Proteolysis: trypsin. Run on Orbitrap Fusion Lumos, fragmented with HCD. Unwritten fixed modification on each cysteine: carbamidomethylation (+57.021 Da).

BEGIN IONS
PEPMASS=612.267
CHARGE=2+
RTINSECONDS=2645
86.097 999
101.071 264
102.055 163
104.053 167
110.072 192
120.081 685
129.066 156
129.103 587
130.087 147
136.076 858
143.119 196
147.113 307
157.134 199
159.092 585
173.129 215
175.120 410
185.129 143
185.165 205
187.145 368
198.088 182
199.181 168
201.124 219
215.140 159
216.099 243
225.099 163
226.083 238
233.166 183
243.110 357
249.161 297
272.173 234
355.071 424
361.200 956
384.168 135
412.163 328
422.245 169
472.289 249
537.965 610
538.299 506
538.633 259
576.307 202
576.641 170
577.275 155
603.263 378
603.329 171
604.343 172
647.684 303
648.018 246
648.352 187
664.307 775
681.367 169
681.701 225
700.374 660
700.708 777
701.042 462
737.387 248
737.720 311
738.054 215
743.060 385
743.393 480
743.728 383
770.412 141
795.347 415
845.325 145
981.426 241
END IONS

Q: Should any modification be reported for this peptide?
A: No, none.

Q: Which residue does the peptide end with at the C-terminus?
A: Residue: arginine (R).

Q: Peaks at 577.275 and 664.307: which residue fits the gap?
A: Difference 87.032, in line with serine (S) (residue mass 87.032).

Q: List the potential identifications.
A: QNWMSTDWR
Assignment confidence: 99%
Not ruled out: none

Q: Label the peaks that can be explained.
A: 101.071 a1; 104.053 imm(M); 159.092 imm(W); 175.120 y1; 225.099 b2-18; 226.083 b2-17; 243.110 b2; 361.200 y2; 412.163 b3-17; 577.275 y4; 603.263 precursor-18(2+); 664.307 y5; 795.347 y6; 845.325 b7-18; 981.426 y7